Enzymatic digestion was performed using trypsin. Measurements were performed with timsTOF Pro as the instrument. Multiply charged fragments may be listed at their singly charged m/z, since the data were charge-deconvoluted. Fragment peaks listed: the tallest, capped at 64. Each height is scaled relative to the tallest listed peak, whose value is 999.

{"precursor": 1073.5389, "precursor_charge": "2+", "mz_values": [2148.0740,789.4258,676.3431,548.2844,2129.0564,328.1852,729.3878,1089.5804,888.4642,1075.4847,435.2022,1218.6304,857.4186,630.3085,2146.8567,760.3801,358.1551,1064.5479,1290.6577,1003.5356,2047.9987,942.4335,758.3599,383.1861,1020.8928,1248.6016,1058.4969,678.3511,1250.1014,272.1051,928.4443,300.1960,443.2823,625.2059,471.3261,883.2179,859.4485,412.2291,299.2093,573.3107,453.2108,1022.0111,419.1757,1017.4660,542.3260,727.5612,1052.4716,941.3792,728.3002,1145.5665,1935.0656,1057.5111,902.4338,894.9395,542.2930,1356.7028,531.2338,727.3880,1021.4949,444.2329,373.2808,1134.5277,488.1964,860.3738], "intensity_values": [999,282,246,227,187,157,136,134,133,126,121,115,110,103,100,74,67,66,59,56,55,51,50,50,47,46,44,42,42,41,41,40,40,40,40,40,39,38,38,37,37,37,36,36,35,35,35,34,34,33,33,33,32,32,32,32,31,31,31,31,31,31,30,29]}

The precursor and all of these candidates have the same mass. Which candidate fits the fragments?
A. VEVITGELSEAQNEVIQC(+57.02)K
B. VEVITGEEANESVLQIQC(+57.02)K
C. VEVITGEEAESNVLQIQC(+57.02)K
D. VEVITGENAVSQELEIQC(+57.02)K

VEVITGEEAESNVLQIQC(+57.02)K, choice C. Matched b and y fragment ions: 4 for A, 9 for B, 11 for C and 5 for D.

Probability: 99%
Peak annotations: 435.20 -> y3; 548.28 -> y4; 676.34 -> y5; 789.43 -> y6; 1089.58 -> y9; 1218.63 -> y10; 328.19 -> b3; 542.33 -> b5; 857.42 -> b8; 928.44 -> b9; 1057.51 -> b10; 300.20 -> a3; 1064.55 -> precursor-H2O++